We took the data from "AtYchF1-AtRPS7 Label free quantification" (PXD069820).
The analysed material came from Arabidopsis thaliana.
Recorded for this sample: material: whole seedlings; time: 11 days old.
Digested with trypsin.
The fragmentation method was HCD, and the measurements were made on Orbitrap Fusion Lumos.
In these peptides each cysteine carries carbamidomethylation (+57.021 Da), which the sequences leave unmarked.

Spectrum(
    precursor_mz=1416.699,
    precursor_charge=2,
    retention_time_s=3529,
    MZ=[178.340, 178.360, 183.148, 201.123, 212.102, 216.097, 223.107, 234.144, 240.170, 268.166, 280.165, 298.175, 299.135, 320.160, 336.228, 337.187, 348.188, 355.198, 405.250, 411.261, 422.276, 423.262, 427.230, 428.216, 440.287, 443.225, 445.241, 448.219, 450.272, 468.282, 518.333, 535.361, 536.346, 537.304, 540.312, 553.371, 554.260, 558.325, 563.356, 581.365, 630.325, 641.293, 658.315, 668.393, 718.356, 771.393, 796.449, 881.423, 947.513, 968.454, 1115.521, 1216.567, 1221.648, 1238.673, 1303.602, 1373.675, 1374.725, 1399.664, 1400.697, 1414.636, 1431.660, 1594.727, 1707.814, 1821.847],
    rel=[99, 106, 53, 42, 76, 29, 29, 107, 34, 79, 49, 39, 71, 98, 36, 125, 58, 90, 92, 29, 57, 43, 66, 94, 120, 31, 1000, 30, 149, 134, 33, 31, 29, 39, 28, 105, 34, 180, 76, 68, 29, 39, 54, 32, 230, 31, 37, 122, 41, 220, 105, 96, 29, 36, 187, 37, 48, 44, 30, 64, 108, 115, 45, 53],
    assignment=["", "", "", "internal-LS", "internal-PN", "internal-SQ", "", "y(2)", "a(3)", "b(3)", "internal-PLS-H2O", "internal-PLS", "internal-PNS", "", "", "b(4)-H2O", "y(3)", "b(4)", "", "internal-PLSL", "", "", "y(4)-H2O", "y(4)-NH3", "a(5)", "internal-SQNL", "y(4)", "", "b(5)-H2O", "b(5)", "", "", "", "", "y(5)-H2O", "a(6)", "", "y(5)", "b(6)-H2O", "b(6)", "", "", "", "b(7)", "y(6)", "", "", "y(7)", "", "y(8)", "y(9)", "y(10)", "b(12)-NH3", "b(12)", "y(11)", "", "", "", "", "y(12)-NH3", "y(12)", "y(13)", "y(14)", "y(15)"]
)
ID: GPLSLISQSQNLYQSTFSYCLPNSK
ID confidence: 99%
Other contenders: none close
PTMs: only the fixed ones; Elemental formula: C125H194N32O41S; Calculated mass: 2831.3800 Da; Matched intensity: 78%